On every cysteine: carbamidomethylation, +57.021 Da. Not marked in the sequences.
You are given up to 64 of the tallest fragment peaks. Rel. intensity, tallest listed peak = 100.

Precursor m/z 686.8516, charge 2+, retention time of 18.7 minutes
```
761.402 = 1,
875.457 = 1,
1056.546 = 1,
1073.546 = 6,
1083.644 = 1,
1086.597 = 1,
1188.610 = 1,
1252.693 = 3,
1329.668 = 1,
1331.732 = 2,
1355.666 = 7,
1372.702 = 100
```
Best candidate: IADHIDRETFR, 60%; something unlisted, 40%
Ions assigned: y8 = 1073.546 | prec = 1372.702

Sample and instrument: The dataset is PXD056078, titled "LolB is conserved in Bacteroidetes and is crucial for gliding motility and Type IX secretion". The sample was prepared from Flavobacterium johnsoniae. enzyme=trypsin. Acquisition was done on timsTOF Pro.